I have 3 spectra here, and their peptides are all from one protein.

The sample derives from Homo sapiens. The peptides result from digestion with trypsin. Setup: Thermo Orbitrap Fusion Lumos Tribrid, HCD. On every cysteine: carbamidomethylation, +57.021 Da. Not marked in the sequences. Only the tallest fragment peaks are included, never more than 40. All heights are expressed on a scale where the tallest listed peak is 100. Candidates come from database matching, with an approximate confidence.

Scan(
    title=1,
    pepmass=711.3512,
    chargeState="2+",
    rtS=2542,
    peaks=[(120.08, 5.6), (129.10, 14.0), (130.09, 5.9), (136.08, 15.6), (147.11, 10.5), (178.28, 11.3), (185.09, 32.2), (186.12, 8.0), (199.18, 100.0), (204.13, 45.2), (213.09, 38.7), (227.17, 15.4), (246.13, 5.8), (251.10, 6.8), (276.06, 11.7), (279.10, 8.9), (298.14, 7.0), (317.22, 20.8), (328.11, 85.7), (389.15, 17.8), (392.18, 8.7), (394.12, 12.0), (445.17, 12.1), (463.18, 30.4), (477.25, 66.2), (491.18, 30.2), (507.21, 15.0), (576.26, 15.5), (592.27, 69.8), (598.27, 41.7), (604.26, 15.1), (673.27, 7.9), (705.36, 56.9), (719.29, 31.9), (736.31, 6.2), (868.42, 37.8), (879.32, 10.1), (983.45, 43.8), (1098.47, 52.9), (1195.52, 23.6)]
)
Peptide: LLPDDYLDCLGK, 0.99
Peak identities:
199.18,a2
328.11,int. PDD
592.27,y5
477.25,y4
705.36,y6
1098.47,y9
204.13,y2
983.45,y8
598.27,y10²⁺
213.09,int. PD
868.42,y7
185.09,int. PD-CO
719.29,int. PDDYLD
491.18,int. PDDY
1195.52,y10
317.22,y3
389.15,int. LDC
136.08,imm(Y)
227.17,b2
604.26,int. PDDYL
507.21,int. DDYL
129.10,y1-H2O
394.12,int. DDY
276.06,int. DC
147.11,y1
279.10,int. DY
392.18,int. DYL
186.12,y2-H2O
251.10,int. DY-CO
130.09,y1-NH3

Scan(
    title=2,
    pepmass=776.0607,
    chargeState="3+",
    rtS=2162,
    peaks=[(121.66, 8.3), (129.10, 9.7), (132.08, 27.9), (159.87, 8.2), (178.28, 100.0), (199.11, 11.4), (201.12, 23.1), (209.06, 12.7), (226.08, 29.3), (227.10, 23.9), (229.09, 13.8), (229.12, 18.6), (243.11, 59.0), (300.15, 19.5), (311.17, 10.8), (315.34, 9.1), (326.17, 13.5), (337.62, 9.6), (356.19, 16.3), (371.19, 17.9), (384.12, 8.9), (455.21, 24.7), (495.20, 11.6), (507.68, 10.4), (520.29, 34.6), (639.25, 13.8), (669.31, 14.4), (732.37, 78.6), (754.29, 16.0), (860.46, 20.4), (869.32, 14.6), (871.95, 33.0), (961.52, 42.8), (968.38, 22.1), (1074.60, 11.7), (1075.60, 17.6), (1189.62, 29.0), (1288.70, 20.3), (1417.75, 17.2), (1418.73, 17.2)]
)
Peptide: NQINNPEVEVDITKPDMTIR, 0.99
Peak identities:
732.37,y6
243.11,b2
961.52,y8
520.29,y4
871.95,y15²⁺
226.08,b2-NH3
1189.62,y10
455.21,int. PEVE
227.10,int. PE
201.12,int. EV-CO
860.46,y7
1288.70,y11
229.12,int. EV
1417.75,y12
356.19,b3
669.31,int. PEVEVD
229.09,int. NN
326.17,int. PEV
1074.60,y9
199.11,int. PE-CO

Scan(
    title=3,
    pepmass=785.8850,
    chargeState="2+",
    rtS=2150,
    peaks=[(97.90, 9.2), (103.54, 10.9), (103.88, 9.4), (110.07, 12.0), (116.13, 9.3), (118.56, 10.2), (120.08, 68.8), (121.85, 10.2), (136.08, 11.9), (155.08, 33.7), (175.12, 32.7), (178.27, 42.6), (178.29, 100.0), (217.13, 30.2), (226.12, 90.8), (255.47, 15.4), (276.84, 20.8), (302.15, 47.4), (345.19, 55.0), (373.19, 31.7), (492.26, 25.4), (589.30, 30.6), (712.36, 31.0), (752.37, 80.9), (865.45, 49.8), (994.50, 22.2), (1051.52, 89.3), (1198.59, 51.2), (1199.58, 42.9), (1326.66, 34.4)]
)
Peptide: FPGAFGELYTQNAR, 0.99
Peak identities:
226.12,int. PGA
1051.52,y9
752.37,y6
120.08,imm(F)
345.19,a4
1198.59,y10
865.45,y7
302.15,b3
1326.66,y12
155.08,int. PG
175.12,y1
373.19,b4
712.36,y13²⁺
589.30,y5
217.13,a2
994.50,y8
136.08,imm(Y)

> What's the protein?
Glypican-1 (GPC1, P35052).

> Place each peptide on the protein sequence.
FPGAFGELYTQNAR (126-139), LLPDDYLDCLGK (183-194), NQINNPEVEVDITKPDMTIR (435-454).

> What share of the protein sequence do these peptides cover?
The sequence coverage is 46 of 558 residues, equal to 8%.